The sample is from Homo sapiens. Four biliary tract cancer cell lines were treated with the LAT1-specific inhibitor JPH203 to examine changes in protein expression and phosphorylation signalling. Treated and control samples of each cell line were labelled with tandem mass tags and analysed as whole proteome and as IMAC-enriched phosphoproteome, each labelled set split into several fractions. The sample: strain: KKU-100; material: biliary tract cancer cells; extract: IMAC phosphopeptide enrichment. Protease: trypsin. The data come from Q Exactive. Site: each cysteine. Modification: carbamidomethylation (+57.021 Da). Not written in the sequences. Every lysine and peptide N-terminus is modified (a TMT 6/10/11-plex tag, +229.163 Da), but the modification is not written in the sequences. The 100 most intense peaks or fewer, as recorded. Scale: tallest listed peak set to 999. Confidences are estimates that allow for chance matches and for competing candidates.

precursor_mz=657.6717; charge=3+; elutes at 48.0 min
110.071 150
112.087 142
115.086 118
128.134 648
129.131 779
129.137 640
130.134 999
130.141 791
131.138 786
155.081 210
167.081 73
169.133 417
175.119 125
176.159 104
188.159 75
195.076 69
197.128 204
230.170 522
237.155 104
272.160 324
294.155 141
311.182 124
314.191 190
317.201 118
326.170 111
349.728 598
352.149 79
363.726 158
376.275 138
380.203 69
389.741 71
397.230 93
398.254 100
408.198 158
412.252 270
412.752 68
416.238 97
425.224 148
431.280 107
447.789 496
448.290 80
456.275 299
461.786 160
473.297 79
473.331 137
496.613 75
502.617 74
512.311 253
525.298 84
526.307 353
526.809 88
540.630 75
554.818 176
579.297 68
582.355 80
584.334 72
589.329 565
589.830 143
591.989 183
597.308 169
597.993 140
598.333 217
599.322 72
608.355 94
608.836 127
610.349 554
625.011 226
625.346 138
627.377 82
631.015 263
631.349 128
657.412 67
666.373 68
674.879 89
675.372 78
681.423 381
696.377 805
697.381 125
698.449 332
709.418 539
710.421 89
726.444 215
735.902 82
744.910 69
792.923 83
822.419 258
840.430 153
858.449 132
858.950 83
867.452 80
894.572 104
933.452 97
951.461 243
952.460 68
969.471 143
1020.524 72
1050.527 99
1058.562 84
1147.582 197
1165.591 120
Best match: SRPGVPVEGS[Phospho]PGRNPGV (confidence 0.99)
Modifications: phosphorylation on S10; Formula: C78[13C]4H137N25[15N]O28P; Bonds covered: 11 of 16; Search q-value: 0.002
Peak annotations:
ion	m/z
imm. R-NH3	112.087
reporter ion	128.134
reporter ion	129.131
reporter ion	129.137
reporter ion	130.134
reporter ion	130.141
reporter ion	131.138
int. PG	155.081
int. VP-CO	169.133
int. VP	197.128
cleaved tag	230.170
b2 2+	237.155
y3	272.160
int. RPG	311.182
b4 2+	314.191
b1	317.201
int. PVE	326.170
b5 2+	363.726
b6 2+	412.252
b6 2+ M+1	412.752
int. PGRN	425.224
b2-NH3	456.275
b7 2+	461.786
b2	473.297
b8 2+	526.307
b8 2+ M+1	526.809
b9 2+	554.818
int. PGRNPG	579.297
b10-H3PO4 2+	589.329
b10-H3PO4 2+ M+1	589.830
y6	599.322
b4-NH3	610.349
p-H3PO4 3+	625.011
p-H3PO4 3+ M+1	625.346
b4	627.377
y7	696.377
y7 M+1	697.381
a5	698.449
b5-NH3	709.418
b5-NH3 M+1	710.421
b5	726.444
y9-H3PO4	822.419
y10-H3PO4	951.461
y10-H3PO4 M+1	952.460
y11-H3PO4	1050.527
y12-H3PO4	1147.582